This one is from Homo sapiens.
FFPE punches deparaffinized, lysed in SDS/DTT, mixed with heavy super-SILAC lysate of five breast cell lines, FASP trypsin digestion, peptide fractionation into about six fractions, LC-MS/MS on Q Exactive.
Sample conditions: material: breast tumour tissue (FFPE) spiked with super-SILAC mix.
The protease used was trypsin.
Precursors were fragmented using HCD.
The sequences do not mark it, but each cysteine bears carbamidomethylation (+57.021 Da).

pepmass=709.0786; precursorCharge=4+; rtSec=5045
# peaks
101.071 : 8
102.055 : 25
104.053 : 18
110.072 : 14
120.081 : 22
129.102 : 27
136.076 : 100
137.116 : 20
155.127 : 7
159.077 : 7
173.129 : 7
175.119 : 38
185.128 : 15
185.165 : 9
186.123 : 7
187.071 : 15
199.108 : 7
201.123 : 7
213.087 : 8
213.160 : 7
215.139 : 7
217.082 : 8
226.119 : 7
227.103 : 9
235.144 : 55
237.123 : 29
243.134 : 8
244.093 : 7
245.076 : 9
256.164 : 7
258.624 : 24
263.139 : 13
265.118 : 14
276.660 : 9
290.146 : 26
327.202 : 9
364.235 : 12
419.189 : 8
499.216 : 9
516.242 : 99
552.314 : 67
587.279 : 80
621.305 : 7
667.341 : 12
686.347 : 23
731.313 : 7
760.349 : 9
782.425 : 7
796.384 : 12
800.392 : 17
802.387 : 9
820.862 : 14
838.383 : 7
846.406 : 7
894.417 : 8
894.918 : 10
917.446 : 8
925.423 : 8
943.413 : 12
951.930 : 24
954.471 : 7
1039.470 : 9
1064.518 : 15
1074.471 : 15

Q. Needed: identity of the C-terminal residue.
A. Arginine, R.

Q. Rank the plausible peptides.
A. YVSDRPQAFKEYTSDDMNVAPEDR
Posterior probability: 99%

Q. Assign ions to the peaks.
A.
101.07 → immonium Q
102.06 → immonium E
104.05 → immonium M
120.08 → immonium F
136.08 → immonium Y
175.12 → y1
199.11 → int PE-CO
217.08 → int ED-CO
226.12 → int PQ
227.10 → int PE
235.14 → a2
237.12 → int YT-CO
245.08 → int ED
258.62 → y4++
263.14 → b2
265.12 → int YT
290.15 → y2
419.19 → y3
499.22 → y4-NH3
516.24 → y4
587.28 → y5
621.31 → b5
686.35 → y6
800.39 → y7
846.41 → b7
894.42 → b15++
894.92 → b15++ iso1
917.45 → b8
943.41 → b16-NH3++
951.93 → b16++
1064.52 → b9
1074.47 → b18++

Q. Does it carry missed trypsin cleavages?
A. 1; cleavage was missed after K10.